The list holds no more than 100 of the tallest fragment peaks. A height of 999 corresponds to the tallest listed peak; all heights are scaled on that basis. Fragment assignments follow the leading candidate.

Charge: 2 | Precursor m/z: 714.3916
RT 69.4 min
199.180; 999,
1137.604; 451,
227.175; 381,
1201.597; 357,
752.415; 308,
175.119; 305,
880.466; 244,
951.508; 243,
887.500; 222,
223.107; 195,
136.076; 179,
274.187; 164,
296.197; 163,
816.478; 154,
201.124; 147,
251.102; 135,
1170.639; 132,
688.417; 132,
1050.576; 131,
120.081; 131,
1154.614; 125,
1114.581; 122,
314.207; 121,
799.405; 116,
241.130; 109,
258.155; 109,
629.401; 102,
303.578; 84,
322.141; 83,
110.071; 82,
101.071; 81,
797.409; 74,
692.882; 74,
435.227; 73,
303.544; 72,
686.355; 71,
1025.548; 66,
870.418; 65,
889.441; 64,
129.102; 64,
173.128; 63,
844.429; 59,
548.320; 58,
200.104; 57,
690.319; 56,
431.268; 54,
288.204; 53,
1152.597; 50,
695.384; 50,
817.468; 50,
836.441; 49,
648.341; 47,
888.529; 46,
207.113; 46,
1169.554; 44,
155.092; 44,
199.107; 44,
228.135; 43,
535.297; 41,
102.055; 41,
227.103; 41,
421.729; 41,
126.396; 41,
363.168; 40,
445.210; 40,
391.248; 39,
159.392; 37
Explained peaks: y1 +R at 175.119, y2 +L at 288.204, y4 +M[Oxidation]L at 548.320, y5 +F at 695.384, y6 +G at 752.415, y8 +AQ at 951.508, y9 +Y at 1114.581, y10 +S at 1201.597, b2 +II at 227.175, b3 +S at 314.207, b8 at 880.466, y6-CH4SO at 688.417, y7-CH4SO at 816.478, y9-CH4SO at 1050.576, y10-CH4SO at 1137.604, b3-H2O at 296.197, a2 at 199.180, int IS-CO at 173.128, int AQ at 200.104, int IS at 201.124, int SY-CO at 223.107, int SY at 251.102, int SYA at 322.141, int YAQ at 363.168, int ISYA at 435.227, immonium Q at 101.071, immonium F at 120.081, immonium Y at 136.076
Interpretation: IISYAQGFM[Oxidation]LLR (99%)
Modifications: oxidation on M9 | Monoisotopic mass: 1426.7643 Da | Precursor mass error: +3.1 ppm | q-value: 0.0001 | Source protein: 6-phosphogluconate dehydrogenase, decarboxylating (PGD, A0A3S5ZPM3) | Location: 408-419 | Observed mass: 1426.769 Da | Order taken from the database: A5-Q6, M9-L10

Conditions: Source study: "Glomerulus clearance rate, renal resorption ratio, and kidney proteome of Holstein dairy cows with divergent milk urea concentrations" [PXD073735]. The sample originates from Bos taurus. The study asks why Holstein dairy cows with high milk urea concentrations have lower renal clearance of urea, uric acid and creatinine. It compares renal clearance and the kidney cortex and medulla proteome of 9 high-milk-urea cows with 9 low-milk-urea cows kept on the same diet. Recorded for this sample: strain: German Holstein; material: kidney cortex and medulla; medium: total mixed ration, 15% crude protein. The digestion used trypsin. Data acquired on Q Exactive HF.